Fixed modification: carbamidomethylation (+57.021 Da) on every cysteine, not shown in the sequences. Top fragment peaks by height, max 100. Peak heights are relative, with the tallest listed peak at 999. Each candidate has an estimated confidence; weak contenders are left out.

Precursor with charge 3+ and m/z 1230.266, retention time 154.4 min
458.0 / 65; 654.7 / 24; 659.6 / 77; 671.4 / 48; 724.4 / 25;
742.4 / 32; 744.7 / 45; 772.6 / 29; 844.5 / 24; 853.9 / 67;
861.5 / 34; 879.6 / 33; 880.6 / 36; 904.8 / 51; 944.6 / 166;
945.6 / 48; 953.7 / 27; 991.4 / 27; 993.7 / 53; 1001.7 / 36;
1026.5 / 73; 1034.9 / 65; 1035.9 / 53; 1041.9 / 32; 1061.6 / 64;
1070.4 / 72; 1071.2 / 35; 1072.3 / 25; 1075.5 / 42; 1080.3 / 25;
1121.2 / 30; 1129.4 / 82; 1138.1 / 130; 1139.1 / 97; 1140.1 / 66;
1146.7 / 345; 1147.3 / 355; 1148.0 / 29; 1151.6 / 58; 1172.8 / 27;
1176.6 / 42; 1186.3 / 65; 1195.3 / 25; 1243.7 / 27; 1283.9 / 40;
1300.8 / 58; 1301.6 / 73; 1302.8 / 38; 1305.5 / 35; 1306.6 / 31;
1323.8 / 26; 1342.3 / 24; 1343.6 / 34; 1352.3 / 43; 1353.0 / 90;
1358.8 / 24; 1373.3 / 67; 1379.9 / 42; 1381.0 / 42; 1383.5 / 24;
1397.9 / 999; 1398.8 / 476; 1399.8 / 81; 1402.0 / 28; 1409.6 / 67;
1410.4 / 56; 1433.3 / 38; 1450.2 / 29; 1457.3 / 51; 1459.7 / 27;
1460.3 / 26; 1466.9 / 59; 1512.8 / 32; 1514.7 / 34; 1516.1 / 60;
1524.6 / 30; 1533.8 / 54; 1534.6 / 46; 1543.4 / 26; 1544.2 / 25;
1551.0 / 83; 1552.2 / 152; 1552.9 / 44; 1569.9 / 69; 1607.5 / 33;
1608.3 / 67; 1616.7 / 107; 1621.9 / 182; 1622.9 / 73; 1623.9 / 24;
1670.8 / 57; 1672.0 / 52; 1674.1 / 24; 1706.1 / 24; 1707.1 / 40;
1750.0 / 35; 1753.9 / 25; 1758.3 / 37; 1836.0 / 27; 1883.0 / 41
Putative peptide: [Acetyl]-TENAEGDLNSNLLHAPYHTGDPQLDTAIGQWLR (firm, 99%)
Mods: acetylation on the N-terminus
Monoisotopic mass: 3687.7554 Da
Explained intensity: 45%
Bonds covered: 13 of 32
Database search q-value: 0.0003
Protein match: PGM2L1 protein (PGM2L1, A5PKH8)
Order taken from the database: T1-A4, G6-N9, S10-H14, P16-Y17, H18-T19, P22-Q23, L24-D25, T26-A27, G29-R33
Fragment matches: 659.6 = y5, 742.4 = b7-NH3, 772.6 = y6, 904.8 = y16^2, 944.6 = y8, 945.6 = y8 13C, 1146.7 = b21^2, 1172.8 = y10, 1352.3 = y24^2, 1373.3 = b25^2, 1379.9 = y12-H2O, 1397.9 = y12, 1398.8 = y12 13C, 1512.8 = y13, 1533.8 = b14-NH3, 1551.0 = b14, 1552.2 = y28^2, 1569.9 = y14, 1616.7 = y29^2, 1621.9 = b15, 1622.9 = b15 13C

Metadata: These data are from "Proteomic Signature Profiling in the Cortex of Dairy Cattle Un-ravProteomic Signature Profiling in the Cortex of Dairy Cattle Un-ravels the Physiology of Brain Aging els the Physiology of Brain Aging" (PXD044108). This sample is of Bos taurus origin. Label-free shotgun proteomics of brain cortex from adult and aged dairy cattle to find proteins that change with aging. Five adult and five aged animals were compared, each run in technical duplicate. Conditions of this sample: material: brain cortex; health: healthy; treatment: adult (7-12 years). Protein cleavage by trypsin. Instrument used: LTQ Orbitrap. Fragmentation used: CID. Low-resolution MS/MS; allow 0.5 m/z on fragment masses.